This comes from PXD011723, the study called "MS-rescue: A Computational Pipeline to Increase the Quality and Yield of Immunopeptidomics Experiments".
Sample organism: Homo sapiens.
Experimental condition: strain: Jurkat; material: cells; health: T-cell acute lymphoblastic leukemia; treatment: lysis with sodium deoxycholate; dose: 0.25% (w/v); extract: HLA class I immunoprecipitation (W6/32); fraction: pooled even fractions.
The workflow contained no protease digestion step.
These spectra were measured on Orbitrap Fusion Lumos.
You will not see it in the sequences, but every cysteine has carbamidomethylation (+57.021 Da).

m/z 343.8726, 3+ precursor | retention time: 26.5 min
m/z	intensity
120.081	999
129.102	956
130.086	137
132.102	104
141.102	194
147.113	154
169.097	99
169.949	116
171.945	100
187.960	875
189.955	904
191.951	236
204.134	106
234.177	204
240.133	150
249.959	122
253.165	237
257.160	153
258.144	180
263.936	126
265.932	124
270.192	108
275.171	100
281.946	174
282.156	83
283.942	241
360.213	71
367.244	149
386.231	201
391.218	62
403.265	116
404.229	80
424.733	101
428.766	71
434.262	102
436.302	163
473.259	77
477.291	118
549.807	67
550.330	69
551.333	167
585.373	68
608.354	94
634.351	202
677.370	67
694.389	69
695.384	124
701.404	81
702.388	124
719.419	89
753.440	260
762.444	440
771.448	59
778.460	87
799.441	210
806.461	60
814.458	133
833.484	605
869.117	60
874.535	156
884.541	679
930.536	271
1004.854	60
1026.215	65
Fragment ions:
132.10 → y1
634.35 → y6
762.44 → y7
833.48 → y8
930.54 → y9
Candidate: VPAKARSTSL
Assignment confidence: 0.90
Alternatives: KQKQEIAGK - 0.05
Different peptides fit this precursor.
PTMs: none
Chemical formula: C44H80N14O14
Theoretical neutral mass: 1028.5978 Da
Mass error: -1.8 ppm
Bond coverage: 5 of 9
Species: Homo sapiens
Precursor neutral mass: 1028.596 Da
Stretches of unproven order: A5-S9